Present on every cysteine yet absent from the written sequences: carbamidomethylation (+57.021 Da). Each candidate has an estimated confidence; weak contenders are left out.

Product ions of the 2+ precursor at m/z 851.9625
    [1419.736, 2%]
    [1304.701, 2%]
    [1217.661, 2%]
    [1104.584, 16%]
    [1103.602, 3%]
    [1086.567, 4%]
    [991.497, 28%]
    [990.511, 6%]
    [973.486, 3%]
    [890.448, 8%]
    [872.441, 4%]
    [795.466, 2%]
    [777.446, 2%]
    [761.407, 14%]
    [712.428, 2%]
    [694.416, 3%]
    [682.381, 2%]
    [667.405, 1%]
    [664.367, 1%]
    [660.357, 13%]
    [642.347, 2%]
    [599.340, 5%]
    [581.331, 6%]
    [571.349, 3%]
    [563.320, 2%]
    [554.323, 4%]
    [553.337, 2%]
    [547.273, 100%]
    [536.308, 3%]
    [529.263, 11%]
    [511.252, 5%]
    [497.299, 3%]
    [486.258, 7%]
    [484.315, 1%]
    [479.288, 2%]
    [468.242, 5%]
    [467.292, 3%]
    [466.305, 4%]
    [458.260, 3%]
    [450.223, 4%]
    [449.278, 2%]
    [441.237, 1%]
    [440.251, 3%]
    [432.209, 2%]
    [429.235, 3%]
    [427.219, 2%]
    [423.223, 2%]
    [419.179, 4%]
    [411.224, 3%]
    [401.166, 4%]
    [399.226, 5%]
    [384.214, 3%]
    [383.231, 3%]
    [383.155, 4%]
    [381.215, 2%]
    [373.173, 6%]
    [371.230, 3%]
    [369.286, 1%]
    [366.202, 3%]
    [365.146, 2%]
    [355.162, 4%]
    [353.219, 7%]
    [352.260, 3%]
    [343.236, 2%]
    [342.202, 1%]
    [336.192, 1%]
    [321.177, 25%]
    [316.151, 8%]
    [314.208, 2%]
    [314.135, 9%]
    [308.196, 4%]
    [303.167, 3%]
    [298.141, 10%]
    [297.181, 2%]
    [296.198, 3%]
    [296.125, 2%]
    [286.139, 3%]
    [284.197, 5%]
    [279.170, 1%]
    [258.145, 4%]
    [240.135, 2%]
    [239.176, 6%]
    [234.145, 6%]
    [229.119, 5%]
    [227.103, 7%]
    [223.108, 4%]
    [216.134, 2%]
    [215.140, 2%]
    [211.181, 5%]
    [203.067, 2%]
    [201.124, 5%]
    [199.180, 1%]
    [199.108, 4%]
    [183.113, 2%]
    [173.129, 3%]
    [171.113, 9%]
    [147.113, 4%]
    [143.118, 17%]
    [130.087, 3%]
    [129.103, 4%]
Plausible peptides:
1. GILDSLLTQ(deam)TLPESSK, firm, 99%
Chemical formula: C74H127N17O28
Calculated mass: 1701.9036 Da
Explained intensity: 76%
From protein: Ferredoxin-fold anticodon-binding domain-containing protein 1 (FDXACB1, Q9BRP7)
Position in protein: 417-432
Protein's organism: Homo sapiens
Measured neutral mass: 1701.910 Da
Matched peaks: 129.103 -> y1-H2O; 130.087 -> y1-NH3; 143.118 -> a2; 147.113 -> y1; 171.113 -> b2; 173.129 -> internal SL-CO; 183.113 -> internal SL-H2O; 199.108 -> internal PE-CO; 201.124 -> internal SL; 203.067 -> internal DS; 215.140 -> internal LT; 216.134 -> y2-H2O; 227.103 -> internal PE; 229.119 -> internal LD; 234.145 -> y2; 284.197 -> b3; 296.125 -> internal PES-H2O; 296.198 -> internal SLL-H2O; 298.141 -> internal LDS-H2O; 303.167 -> y3-H2O; 314.135 -> internal PES; 314.208 -> internal SLL; 316.151 -> internal LDS; 321.177 -> y3; 342.202 -> internal ILD; 371.230 -> a4; 381.215 -> b4-H2O; 399.226 -> b4; 401.166 -> internal PESS; 427.219 -> internal LPES; 429.235 -> internal ILDS; 432.209 -> y4-H2O; 441.237 -> internal Q(deam)TLP; 450.223 -> y4; 458.260 -> a5; 468.242 -> b5-H2O; 486.258 -> b5; 529.263 -> y5-H2O; 547.273 -> y5; 571.349 -> a6; 581.331 -> b6-H2O; 599.340 -> b6; 642.347 -> y6-H2O; 660.357 -> y6; 694.416 -> b7-H2O; 712.428 -> b7; 761.407 -> y7; 795.466 -> b8-H2O; 872.441 -> y8-H2O; 890.448 -> y8; 973.486 -> y9-H2O; 991.497 -> y9; 1086.567 -> y10-H2O; 1104.584 -> y10; 1217.661 -> y11; 1304.701 -> y12; 1419.736 -> y13

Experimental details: The sample under study is from Homo sapiens. Protein cleavage by trypsin. Fragmentation technique: HCD.